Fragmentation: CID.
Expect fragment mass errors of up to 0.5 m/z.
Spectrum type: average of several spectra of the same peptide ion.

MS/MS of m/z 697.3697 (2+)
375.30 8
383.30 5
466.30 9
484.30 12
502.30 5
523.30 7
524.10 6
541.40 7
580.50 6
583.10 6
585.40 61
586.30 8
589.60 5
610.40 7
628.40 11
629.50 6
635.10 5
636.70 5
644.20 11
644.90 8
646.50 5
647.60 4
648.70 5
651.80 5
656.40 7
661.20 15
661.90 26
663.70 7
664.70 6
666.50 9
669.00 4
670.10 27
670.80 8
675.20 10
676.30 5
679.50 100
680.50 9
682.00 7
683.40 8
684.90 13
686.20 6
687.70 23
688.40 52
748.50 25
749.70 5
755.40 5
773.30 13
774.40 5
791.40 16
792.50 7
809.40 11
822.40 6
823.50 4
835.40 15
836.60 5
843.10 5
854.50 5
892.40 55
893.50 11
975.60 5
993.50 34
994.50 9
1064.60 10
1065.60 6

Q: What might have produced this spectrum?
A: {"ESLATGSYPITVR": "very high, 99%"}

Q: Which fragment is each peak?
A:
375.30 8 y3+
383.30 5 b4-H2O+
466.30 9 none
484.30 12 b5-H2O+
502.30 5 b5+
523.30 7 none
524.10 6 none
541.40 7 none
580.50 6 none
583.10 6 none
585.40 61 y5+
586.30 8 y5+ 13C
589.60 5 none
610.40 7 none
628.40 11 b7-H2O+
629.50 6 b7-H2O+ 13C
635.10 5 none
636.70 5 none
644.20 11 none
644.90 8 none
646.50 5 none
647.60 4 none
648.70 5 none
651.80 5 none
656.40 7 none
661.20 15 none
661.90 26 none
663.70 7 none
664.70 6 none
666.50 9 none
669.00 4 none
670.10 27 none
670.80 8 none
675.20 10 none
676.30 5 none
679.50 100 none
680.50 9 none
682.00 7 none
683.40 8 none
684.90 13 none
686.20 6 none
687.70 23 none
688.40 52 prec-H2O++
748.50 25 y6+
749.70 5 none
755.40 5 none
773.30 13 none
774.40 5 none
791.40 16 b8-H2O+
792.50 7 b8-H2O+ 13C
809.40 11 b8+
822.40 6 none
823.50 4 none
835.40 15 y7+
836.60 5 y7+ 13C
843.10 5 none
854.50 5 none
892.40 55 y8+
893.50 11 y8+ 13C
975.60 5 y9-H2O+
993.50 34 y9+
994.50 9 y9+ 13C
1064.60 10 y10+
1065.60 6 y10+ 13C

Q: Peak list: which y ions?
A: y3, y5, y6, y7, y8, y9 and y10.

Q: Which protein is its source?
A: DNA replication licensing factor mcm2 (mcm2, P40377), residues 760 to 772.

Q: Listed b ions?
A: b5 and b8.

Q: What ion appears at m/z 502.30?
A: m/z: 502.30 | Ion: b5+ | Description: the first 5 residues (ESLAT), charge 1+